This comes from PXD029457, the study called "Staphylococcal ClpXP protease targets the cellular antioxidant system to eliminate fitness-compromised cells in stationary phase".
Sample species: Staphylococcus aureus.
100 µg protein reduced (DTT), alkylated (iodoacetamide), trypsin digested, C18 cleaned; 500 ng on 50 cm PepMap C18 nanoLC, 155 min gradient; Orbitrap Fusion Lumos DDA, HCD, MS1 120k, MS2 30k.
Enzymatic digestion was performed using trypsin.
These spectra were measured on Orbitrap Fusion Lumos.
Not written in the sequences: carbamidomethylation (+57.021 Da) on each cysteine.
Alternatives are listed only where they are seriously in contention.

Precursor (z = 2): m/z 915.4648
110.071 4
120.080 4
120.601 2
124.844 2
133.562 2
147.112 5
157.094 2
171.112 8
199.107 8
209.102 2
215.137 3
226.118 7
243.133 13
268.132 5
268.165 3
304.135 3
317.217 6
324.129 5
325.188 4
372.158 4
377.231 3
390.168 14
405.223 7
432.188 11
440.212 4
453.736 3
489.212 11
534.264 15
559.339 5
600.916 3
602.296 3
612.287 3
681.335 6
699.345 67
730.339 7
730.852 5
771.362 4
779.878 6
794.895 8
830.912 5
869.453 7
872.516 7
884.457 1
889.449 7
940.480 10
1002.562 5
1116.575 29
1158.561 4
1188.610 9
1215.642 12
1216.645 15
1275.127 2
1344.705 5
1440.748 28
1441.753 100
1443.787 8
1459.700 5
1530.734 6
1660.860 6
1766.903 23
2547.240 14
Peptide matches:
- LEM[+15.9949]PQVDEAELLEGLK, 99%
Modifications: oxidation on M3; Monoisotopic mass: 1828.9128 Da; Share of listed intensity explained: 24%; Backbone bonds with an ion: 7 of 15; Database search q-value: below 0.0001; Source protein: Probable branched-chain-amino-acid aminotransferase (ilvE, P63512); Organism: Staphylococcus aureus; Residues the ladder does not order: L1-E2, P4-Q5, D7-L11, L12-E13, G14-L15
Explained peaks:
147.112,y1
317.217,y3
559.339,y5
1116.575,y10
1215.642,y11
1440.748,y13
243.133,b2
390.168,b3
372.158,b3-H2O
215.137,a2
325.188,internal PQV
440.212,internal PQVD
1216.645,y11+i